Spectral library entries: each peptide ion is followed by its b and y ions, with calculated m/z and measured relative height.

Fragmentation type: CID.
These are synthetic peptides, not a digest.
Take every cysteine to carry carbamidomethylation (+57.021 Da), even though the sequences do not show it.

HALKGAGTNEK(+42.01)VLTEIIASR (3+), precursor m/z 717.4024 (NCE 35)
1361.754 (20)(b13)  1300.747 (20)(y11)  1248.670 (40)(b12)  1171.704 (80)(y10)  1149.601 (60)(b11)  1007.071 (140)(y19^2)  1001.599 (570)(y9)  988.544 (170)(b19^2)  979.496 (110)(b10)  971.552 (270)(y18^2)
945.028 (280)(b18^2)  915.010 (40)(y17^2)  909.510 (330)(b17^2)  902.531 (960)(y8)  852.968 (420)(b16^2)  850.963 (80)(y16^2)  850.453 (90)(b9)  822.452 (130)(y15^2)  796.426 (250)(b15^2)  789.446 (680)(y7)
758.422 (40)(y13^2)  736.410 (70)(b8)  731.904 (170)(b14^2)  707.899 (1000)(y12^2)  688.399 (590)(y6)  681.380 (700)(b13^2)  650.877 (150)(y11^2)  635.362 (130)(b7)  624.838 (540)(b12^2)  586.356 (130)(y10^2)
578.341 (100)(b6)  575.304 (400)(b11^2)  559.356 (330)(y5)  507.304 (40)(b5)  501.303 (80)(y9^2)  490.251 (70)(b10^2)  451.769 (30)(y8^2)  450.282 (30)(b4)  446.272 (240)(y4)  425.730 (40)(b9^2)
395.227 (30)(y7^2)  368.709 (30)(b8^2)  344.703 (20)(y6^2)  333.188 (160)(y3)  322.187 (50)(b3)  318.185 (30)(b7^2)  289.674 (20)(b6^2)  262.151 (80)(y2)  254.156 (10)(b5^2)  225.645 (30)(b4^2)
223.640 (10)(y4^2)  209.103 (30)(b2)

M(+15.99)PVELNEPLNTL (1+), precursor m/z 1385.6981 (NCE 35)
1254.604 (340)(b11)  1238.663 (30)(y11)  1153.556 (310)(b10)  1141.610 (60)(y10)  1042.542 (250)(y9)  1039.513 (140)(b9)  926.429 (30)(b8)  913.499 (100)(y8)  829.376 (1000)(b7)  800.415 (100)(y7)
700.333 (80)(b6)  686.372 (90)(y6)  586.291 (100)(b5)  557.329 (370)(y5)  473.206 (30)(b4)

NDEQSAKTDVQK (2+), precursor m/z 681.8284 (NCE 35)
1216.544 (240)(b11)  1133.580 (80)(y10)  1088.485 (200)(b10)  1004.537 (280)(y9)  989.417 (520)(b9)  876.479 (600)(y8)  874.390 (120)(b8)  789.446 (280)(y7)  718.409 (280)(y6)  645.247 (120)(b6)
624.807 (280)(y11^2)  608.776 (120)(b11^2)  590.314 (400)(y5)  574.210 (120)(b5)  567.293 (1000)(y10^2)  544.746 (40)(b10^2)  502.772 (120)(y9^2)  495.212 (80)(b9^2)  489.267 (120)(y4)  487.178 (80)(b4)
437.699 (40)(b8^2)  374.240 (320)(y3)  359.120 (200)(b3)  275.171 (80)(y2)  230.077 (120)(b2)

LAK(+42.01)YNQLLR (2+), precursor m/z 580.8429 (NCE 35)
1047.595 (20)(y8)  986.567 (90)(b8)  976.557 (150)(y7)  873.483 (70)(b7)  806.452 (850)(y6)  760.399 (50)(b6)  643.389 (360)(y5)  632.340 (30)(b5)  529.346 (80)(y4)  524.301 (180)(y8^2)
518.297 (100)(b4)  488.782 (1000)(y7^2)  401.287 (120)(y3)  355.234 (480)(b3)  288.203 (140)(y2)  185.128 (20)(b2)  175.119 (40)(y1)

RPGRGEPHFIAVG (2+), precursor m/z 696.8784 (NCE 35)
1236.648 (200)(y12)  1139.596 (250)(y11)  1082.574 (10)(y10)  926.473 (40)(y9)  887.459 (20)(b8)  869.452 (10)(y8)  750.401 (30)(b7)  740.409 (320)(y7)  659.362 (550)(b12^2)  653.348 (380)(b6)
643.356 (40)(y6)  618.828 (60)(y12^2)  609.828 (1000)(b11^2)  574.310 (370)(b10^2)  541.791 (20)(y10^2)  524.305 (180)(b5)  517.768 (390)(b9^2)  506.297 (70)(y5)  467.284 (110)(b4)  444.233 (120)(b8^2)
435.229 (10)(y8^2)  327.178 (10)(b6^2)  311.183 (60)(b3)  254.161 (120)(b2)

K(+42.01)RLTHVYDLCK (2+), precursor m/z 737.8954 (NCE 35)
1328.678 (60)(b10)  1168.647 (490)(b9)  1148.577 (40)(y9)  1055.563 (1000)(b8)  1035.493 (30)(y8)  940.536 (290)(b7)  934.445 (80)(y7)  797.386 (110)(y6)  777.473 (430)(b6)  698.318 (300)(y5)
678.405 (210)(b5)  664.843 (360)(b10^2)  652.843 (10)(y10^2)  584.827 (300)(b9^2)  574.792 (10)(y9^2)  541.346 (80)(b4)  535.254 (150)(y4)  528.285 (560)(b8^2)  518.250 (20)(y8^2)  470.772 (60)(b7^2)
440.298 (10)(b3)  420.228 (350)(y3)  389.240 (90)(b6^2)  339.706 (60)(b5^2)  327.214 (20)(b2)  307.143 (210)(y2)

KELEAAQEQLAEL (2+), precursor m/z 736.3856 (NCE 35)
1214.626 (30)(y11)  1211.627 (360)(b11)  1140.589 (230)(b10)  1101.542 (40)(y10)  1027.505 (120)(b9)  972.500 (60)(y9)  901.463 (100)(y8)  899.447 (100)(b8)  830.425 (110)(y7)  770.404 (210)(b7)
702.367 (90)(y6)  670.838 (1000)(b12^2)  642.346 (240)(b6)  606.317 (250)(b11^2)  573.324 (60)(y5)  571.309 (240)(b5)  570.798 (80)(b10^2)  514.256 (30)(b9^2)  500.271 (110)(b4)  445.266 (50)(y4)
371.229 (30)(b3)  332.182 (40)(y3)  261.145 (40)(y2)  258.145 (20)(b2)

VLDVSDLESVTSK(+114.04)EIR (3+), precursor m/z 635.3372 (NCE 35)
1033.564 (10)(y8)  902.968 (50)(y15^2)  847.463 (1000)(y6)  846.426 (600)(y14^2)  788.912 (70)(y13^2)  746.416 (20)(y5)  739.378 (130)(y12^2)  695.862 (30)(y11^2)  659.383 (20)(y4)  581.807 (10)(y9^2)
427.255 (20)(b4)  424.235 (20)(y6^2)  417.246 (20)(y3)  328.187 (50)(b3)  288.203 (20)(y2)  213.160 (50)(b2)

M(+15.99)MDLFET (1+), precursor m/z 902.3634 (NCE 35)
783.305 (1000)(b6)  755.328 (80)(y6)  654.263 (480)(b5)  624.288 (50)(y5)  507.194 (240)(b4)  394.110 (110)(b3)  279.083 (20)(b2)

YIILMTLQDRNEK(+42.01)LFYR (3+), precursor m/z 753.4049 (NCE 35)
1167.627 (10)(y8)  1048.072 (20)(y16^2)  1042.548 (20)(b16^2)  1011.526 (20)(y7)  991.530 (1000)(y15^2)  976.554 (20)(b8)  961.016 (50)(b15^2)  934.988 (450)(y14^2)  897.483 (10)(y6)  887.482 (40)(b14^2)
878.446 (430)(y13^2)  848.495 (40)(b7)  830.940 (40)(b13^2)  812.926 (250)(y12^2)  768.440 (30)(y5)  762.402 (50)(y11^2)  745.887 (70)(b12^2)  735.411 (160)(b6)  705.860 (130)(y10^2)  681.366 (20)(b11^2)
641.831 (70)(y9^2)  634.363 (50)(b5)  624.344 (20)(b10^2)  598.335 (50)(y4)  584.317 (30)(y8^2)  506.267 (10)(y7^2)  503.323 (50)(b4)  485.251 (60)(y3)  390.239 (80)(b3)  338.182 (20)(y2)
299.671 (10)(y4^2)  277.155 (110)(b2)

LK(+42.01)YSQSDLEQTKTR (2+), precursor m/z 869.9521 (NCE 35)
1564.785 (50)(b13)  1463.738 (60)(b12)  1455.707 (1000)(y12)  1335.643 (60)(b11)  1292.644 (750)(y11)  1234.595 (60)(b10)  1205.612 (290)(y10)  1106.536 (100)(b9)  1077.553 (880)(y9)  990.521 (360)(y8)
977.494 (50)(b8)  875.495 (400)(y7)  813.410 (380)(y13^2)  782.896 (30)(b13^2)  762.410 (460)(y6)  749.383 (50)(b6)  732.372 (30)(b12^2)  728.357 (820)(y12^2)  662.351 (90)(b5)  646.826 (80)(y11^2)
633.368 (440)(y5)  603.310 (20)(y10^2)  553.772 (20)(b9^2)  539.280 (20)(y9^2)  534.292 (100)(b4)  505.309 (160)(y4)  495.764 (20)(y8^2)  489.251 (20)(b8^2)  447.260 (230)(b3)  438.251 (10)(y7^2)
404.262 (110)(y3)  284.197 (250)(b2)  276.167 (80)(y2)